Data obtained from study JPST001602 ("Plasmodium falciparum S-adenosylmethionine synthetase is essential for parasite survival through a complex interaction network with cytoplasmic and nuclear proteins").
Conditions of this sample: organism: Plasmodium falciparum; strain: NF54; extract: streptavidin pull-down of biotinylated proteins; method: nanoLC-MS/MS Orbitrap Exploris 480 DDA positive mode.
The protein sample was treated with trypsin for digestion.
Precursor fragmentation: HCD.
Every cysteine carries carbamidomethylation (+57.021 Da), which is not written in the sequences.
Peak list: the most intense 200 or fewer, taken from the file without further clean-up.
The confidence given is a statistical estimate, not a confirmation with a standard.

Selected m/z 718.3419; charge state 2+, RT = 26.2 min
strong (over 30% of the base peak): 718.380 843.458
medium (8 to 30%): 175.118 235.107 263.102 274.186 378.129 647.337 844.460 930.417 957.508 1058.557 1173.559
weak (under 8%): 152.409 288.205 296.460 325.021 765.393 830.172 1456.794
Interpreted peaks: 175.118 [y1], 288.205 [y2], 647.337 [y5], 843.458 [y7], 957.508 [y8], 1058.557 [y9], 1173.559 [y10], 263.102 [b2], 378.129 [b3], 235.107 [a2], 844.460 [y7 13C]
Possible peptides:
- FDDTNPVTEEIR, very high
Modifications: none | Formula: C61H94N16O24 | Monoisotopic mass: 1434.6627 Da | Precursor mass error: +4.6 ppm | Bond coverage: 7 of 11 | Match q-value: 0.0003 | Precursor neutral mass: 1434.669 Da